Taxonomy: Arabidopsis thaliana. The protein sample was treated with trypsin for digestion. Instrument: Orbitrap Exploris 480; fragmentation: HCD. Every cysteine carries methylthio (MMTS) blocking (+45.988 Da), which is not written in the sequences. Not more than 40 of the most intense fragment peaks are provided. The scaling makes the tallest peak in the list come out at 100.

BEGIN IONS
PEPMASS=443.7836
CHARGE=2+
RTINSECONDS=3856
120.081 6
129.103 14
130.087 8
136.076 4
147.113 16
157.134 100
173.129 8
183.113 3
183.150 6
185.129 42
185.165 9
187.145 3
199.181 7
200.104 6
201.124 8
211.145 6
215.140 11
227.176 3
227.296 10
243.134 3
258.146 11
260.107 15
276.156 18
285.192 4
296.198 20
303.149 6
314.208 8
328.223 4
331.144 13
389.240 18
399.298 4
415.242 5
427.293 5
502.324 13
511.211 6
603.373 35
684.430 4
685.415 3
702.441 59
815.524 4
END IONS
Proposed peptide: ALVTLIEK (prob. 99%)
Monoisotopic mass: 885.5535 Da | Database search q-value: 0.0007 | Protein: Glutathione S-transferase F9 (GSTF9, O80852) | Position in protein: 16-23
Peak assignments:
129.103  y1-18
130.087  y1-17
147.113  y1
157.134  a2
173.129  int. VT-28
183.113  int. VT-18
185.129  b2
187.145  int. TL-28
199.181  int. LI-28
201.124  int. VT
215.140  int. TL
227.176  int. LI
243.134  int. IE
258.146  y2-18
276.156  y2
296.198  int. LVT-18
314.208  int. LVT
328.223  int. TLI
389.240  y3
427.293  int. LVTL
502.324  y4
603.373  y5
684.430  y6-18
685.415  y6-17
702.441  y6
815.524  y7